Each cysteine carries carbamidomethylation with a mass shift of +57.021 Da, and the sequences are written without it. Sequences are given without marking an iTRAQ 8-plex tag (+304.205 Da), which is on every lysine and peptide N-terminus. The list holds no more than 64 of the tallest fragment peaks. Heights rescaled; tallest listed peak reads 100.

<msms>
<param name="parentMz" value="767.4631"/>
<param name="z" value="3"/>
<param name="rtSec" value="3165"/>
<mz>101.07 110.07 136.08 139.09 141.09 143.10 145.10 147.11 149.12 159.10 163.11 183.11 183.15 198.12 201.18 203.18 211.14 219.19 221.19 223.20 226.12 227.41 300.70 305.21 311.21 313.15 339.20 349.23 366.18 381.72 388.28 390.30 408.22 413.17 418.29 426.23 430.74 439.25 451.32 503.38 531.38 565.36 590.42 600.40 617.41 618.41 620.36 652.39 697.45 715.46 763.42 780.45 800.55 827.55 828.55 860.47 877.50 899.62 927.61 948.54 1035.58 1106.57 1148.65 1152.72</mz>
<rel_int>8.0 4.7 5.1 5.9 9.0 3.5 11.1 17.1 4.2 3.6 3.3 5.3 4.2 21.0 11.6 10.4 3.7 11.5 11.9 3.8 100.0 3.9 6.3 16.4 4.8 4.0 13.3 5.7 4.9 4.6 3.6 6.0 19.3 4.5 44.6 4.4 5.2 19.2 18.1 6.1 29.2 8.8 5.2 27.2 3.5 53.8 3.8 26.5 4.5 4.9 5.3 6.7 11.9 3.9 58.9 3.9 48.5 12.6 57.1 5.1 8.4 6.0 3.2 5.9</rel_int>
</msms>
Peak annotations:
| m/z | ion |
|---|---|
| 451.32 | y1 +K |
| 565.36 | y2 +N |
| 652.39 | y3 +S |
| 780.45 | y4 +Q |
| 877.50 | y5 +P |
| 439.25 | y5++ |
| 948.54 | y6 +A |
| 1035.58 | y7 +S |
| 1148.65 | y8 +I |
| 418.29 | b1 +L |
| 531.38 | b2 +L |
| 618.41 | b3 +S |
| 715.46 | b4 +P |
| 828.55 | b5 +I |
| 927.61 | b6 +V |
| 1152.72 | b8 +PQ |
| 763.42 | y4-NH3 |
| 381.72 | y4-H2O++ |
| 860.47 | y5-NH3 |
| 430.74 | y5-NH3++ |
| 600.40 | b3-H2O |
| 697.45 | b4-H2O |
| 390.30 | a1 |
| 503.38 | a2 |
| 590.42 | a3 |
| 800.55 | a5 |
| 899.62 | a6 |
| 183.15 | int(PI-CO) |
| 198.12 | int(PQ-CO) |
| 211.14 | int(PI) |
| 226.12 | int(PQ) |
| 426.23 | int(PQIS) |
| 101.07 | immonium Q |
| 305.21 | cleaved tag |
Call: LLSPIVPQISAPQSNK
How sure: 99%
PTMs: only the fixed ones; Mass error: -2.2 ppm; Matched intensity: 76%; Backbone bonds with an ion: 14 of 15; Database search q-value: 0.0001; Source protein: Nuclear pore complex protein Nup93 (NUP93, A0A8C2RNI1); Stretches of unproven order: P7-Q8

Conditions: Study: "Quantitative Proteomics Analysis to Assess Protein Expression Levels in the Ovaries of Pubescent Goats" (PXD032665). Sample source (organism): Capra hircus. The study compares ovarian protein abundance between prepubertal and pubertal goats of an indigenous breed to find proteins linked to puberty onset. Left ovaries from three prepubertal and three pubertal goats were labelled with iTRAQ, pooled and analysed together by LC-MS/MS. Sample details: strain: Anhui white goat; material: ovary; itraq mix: prepubertal and pubertal ovaries. Cleaved with trypsin. The experiment used Q Exactive HF as its mass spectrometer.